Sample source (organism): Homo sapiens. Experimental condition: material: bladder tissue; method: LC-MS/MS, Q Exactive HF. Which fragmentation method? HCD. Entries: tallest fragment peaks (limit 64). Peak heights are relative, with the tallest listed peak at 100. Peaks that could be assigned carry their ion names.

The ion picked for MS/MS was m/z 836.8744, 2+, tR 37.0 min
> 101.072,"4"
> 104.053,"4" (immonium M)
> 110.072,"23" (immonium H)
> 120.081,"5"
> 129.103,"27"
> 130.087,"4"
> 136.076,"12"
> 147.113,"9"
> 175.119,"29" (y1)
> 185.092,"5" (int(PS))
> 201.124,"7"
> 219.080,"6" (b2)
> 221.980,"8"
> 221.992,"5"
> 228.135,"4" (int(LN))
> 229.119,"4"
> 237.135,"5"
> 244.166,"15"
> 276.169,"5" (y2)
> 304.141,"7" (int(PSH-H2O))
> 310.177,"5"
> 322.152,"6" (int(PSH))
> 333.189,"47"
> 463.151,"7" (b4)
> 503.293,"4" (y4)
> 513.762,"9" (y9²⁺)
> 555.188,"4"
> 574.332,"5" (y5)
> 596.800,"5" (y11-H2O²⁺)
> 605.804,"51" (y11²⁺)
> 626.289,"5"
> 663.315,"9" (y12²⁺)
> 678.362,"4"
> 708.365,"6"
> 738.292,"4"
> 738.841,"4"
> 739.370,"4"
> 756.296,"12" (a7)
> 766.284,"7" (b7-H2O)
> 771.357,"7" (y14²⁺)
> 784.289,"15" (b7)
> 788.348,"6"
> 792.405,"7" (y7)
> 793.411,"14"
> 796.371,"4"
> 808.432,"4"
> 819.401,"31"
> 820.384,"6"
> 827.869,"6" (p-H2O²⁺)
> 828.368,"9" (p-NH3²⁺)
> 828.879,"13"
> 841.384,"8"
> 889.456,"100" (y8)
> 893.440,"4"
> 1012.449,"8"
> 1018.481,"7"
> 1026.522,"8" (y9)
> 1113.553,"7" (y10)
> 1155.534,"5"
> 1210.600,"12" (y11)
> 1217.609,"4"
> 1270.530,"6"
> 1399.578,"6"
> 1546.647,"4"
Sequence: MSEDPSHPSMALNTR
How sure: high, 99%
Elemental formula: C67H109N21O25S2
Theoretical neutral mass: 1671.7345 Da
Explained intensity: 54%
Backbone bonds with an ion: 12 of 14
Protein: Chromodomain-helicase-DNA-binding protein 4 (CHD4, Q14839)
Protein's organism: Homo sapiens
Observed mass: 1671.734 Da